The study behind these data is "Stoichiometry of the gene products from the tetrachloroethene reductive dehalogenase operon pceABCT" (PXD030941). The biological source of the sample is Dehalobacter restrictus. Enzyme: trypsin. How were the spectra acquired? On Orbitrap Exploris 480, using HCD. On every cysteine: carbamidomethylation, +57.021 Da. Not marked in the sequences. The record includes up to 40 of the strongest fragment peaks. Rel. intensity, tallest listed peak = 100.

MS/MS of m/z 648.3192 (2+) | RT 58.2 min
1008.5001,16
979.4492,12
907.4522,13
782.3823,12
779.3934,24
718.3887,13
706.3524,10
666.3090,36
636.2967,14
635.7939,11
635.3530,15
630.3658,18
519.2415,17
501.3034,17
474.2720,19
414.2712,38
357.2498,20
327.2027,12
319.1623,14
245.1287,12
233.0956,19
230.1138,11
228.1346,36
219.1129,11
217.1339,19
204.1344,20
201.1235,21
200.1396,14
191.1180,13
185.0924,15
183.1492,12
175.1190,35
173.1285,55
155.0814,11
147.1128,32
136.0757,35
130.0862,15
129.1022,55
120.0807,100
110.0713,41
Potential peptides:
- VGMTQIFAEDGK - 0.99
Formula: C56H90N14O19S | Mass error: +0.9 ppm | Bonds covered: 8 of 11 | Source protein: Large ribosomal subunit protein uL3 (rplC, A0A857DEF5) | Residues: 10-21 | Taxon: Dehalobacter restrictus | Order taken from the database: V1-M3, A8-E9
Annotated peaks:
1008.5001,16 y(9)
979.4492,12 none
907.4522,13 y(8)
782.3823,12 none
779.3934,24 y(7)
718.3887,13 none
706.3524,10 none
666.3090,36 y(6)
636.2967,14 none
635.7939,11 none
635.3530,15 none
630.3658,18 none
519.2415,17 y(5)
501.3034,17 none
474.2720,19 none
414.2712,38 none
357.2498,20 none
327.2027,12 none
319.1623,14 y(3)
245.1287,12 none
233.0956,19 none
230.1138,11 none
228.1346,36 none
219.1129,11 none
217.1339,19 none
204.1344,20 y(2)
201.1235,21 none
200.1396,14 none
191.1180,13 none
185.0924,15 none
183.1492,12 none
175.1190,35 none
173.1285,55 none
155.0814,11 none
147.1128,32 y(1)
136.0757,35 none
130.0862,15 y(1)-NH3
129.1022,55 a(2)
120.0807,100 imm. F
110.0713,41 none